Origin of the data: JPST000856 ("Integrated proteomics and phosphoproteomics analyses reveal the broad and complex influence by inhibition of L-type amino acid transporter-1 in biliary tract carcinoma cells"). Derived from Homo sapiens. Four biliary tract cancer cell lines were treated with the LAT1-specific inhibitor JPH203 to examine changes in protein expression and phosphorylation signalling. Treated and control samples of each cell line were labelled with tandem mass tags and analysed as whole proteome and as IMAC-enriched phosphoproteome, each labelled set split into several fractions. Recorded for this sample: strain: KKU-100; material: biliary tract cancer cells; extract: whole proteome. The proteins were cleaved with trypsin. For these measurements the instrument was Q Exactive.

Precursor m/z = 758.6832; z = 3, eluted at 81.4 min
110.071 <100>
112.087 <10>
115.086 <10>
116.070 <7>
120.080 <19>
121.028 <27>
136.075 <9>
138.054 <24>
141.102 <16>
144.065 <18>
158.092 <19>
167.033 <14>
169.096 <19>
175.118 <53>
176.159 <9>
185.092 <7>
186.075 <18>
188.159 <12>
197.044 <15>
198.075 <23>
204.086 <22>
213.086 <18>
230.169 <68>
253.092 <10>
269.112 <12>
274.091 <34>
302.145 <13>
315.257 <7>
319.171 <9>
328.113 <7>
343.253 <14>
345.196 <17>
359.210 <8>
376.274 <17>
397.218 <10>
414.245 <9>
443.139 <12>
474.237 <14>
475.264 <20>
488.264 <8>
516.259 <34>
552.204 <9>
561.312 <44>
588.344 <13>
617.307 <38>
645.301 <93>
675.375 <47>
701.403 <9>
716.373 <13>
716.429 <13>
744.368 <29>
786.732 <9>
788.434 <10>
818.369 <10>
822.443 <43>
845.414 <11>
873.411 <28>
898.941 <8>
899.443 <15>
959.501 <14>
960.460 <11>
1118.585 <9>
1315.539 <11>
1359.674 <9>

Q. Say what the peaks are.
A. 110.071 = imm. H, 112.087 = imm. R-NH3, 120.080 = imm. F, 158.092 = y1-NH3, 175.118 = y1, 185.092 = internal-PD-CO, 213.086 = internal-PD, 230.169 = whole tag, 253.092 = internal-DH, 302.145 = y3-NH3, 319.171 = y3, 328.113 = internal-PDD, 345.196 = b1, 443.139 = internal-PDDD, 475.264 = y5, 488.264 = a3, 516.259 = b3, 588.344 = y6, 617.307 = a4, 645.301 = b4, 675.375 = y7, 716.373 = a5, 744.368 = b5, 822.443 = y8, 845.414 = a6, 873.411 = b6, 959.501 = y9, 1315.539 = b10

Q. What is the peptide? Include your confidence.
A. {"[+229.1629]-DGNEVEPDDDHFSIGVGSR": "very likely, 90%"}